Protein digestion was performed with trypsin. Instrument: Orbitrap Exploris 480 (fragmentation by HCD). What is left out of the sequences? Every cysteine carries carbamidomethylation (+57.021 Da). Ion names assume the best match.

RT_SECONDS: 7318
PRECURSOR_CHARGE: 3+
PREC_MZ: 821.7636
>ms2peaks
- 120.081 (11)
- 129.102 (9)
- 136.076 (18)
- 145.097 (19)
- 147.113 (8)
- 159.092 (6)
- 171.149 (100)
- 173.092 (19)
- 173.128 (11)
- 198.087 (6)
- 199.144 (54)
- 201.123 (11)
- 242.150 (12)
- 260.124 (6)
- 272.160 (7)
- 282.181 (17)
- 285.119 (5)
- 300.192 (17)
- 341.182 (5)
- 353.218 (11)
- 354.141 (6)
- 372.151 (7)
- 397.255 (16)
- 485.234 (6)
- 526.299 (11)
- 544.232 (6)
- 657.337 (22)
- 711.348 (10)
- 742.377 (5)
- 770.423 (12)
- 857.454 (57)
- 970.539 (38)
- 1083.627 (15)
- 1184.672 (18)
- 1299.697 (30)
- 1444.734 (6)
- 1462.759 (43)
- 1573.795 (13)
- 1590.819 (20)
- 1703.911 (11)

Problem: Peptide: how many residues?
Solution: Peptide length = 23 residues.

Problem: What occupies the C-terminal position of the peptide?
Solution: Lysine, i.e. K.

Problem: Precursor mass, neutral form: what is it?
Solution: 2462.269 Da, calculated as (m/z − 1.00728) × 3.

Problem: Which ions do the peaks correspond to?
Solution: y(1) 147.113, y(3) 397.255, y(4) 526.299, y(5) 657.337, y(6) 770.423, y(7) 857.454, y(8) 970.539, y(9) 1083.627, y(10) 1184.672, y(11) 1299.697, y(12) 1462.759, y(13) 1590.819, y(14) 1703.911, b(2) 199.144, b(3) 300.192, y(1)-H2O 129.102, y(13)-NH3 1573.795, b(3)-H2O 282.181, b(4)-H2O 353.218, b(9)-H2O 742.377, a(2) 171.149, internal TA-CO 145.097, internal TA 173.092, internal VT-CO 173.128, internal VT 201.123, internal LQ 242.150, internal TAS 260.124, internal VTA 272.160, Y immonium 136.076

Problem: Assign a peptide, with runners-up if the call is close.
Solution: VVTASSGSALQYDTLISLMEHLK
How sure: 99%

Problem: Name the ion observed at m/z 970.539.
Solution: The ion y(8) accounts for m/z 970.539: the last 8 residues (ISLMEHLK), charge 1+.

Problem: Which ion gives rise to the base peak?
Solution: m/z 171.149 is due to a(2), that is, the first 2 residues (VV), charge 1+, minus CO.

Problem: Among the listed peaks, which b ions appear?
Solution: b2 and b3.